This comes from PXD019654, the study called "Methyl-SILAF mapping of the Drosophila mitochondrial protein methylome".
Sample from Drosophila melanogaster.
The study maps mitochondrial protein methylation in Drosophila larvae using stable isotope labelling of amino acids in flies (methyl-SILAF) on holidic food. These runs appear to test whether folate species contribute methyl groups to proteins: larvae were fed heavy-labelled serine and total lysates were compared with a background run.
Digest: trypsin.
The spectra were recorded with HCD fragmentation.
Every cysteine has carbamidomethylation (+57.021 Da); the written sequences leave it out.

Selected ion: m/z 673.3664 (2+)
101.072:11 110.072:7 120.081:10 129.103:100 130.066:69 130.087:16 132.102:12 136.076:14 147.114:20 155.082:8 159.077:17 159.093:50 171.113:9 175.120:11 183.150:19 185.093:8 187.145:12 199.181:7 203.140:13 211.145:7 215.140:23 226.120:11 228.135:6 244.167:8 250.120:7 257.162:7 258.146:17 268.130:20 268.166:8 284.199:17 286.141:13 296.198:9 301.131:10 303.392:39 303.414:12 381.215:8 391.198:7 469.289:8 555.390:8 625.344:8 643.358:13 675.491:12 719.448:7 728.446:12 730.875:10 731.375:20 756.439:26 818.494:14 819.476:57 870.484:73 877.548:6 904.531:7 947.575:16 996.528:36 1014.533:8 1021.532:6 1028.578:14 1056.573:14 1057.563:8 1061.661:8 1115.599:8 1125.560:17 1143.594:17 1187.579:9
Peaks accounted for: 870.48: b8 | 159.09: immonium W | 756.44: b7 | 1143.59: b10 | 1056.57: b9 | 643.36: b6 | 203.14: y2 | 728.45: a7 | 132.10: y1 | 101.07: immonium Q | 469.29: b4 | 1115.60: a10 | 625.34: b6-H2O
Likeliest peptide: RIAQSSINWSAL (99%)
Formula: C59H96N18O18
Theoretical neutral mass: 1344.7150 Da
Matched intensity: 24%
Bonds covered: 7 of 11
Organism: Drosophila melanogaster
Peptide ends: one end was not made by the enzyme
Residues the ladder does not order: R1-Q4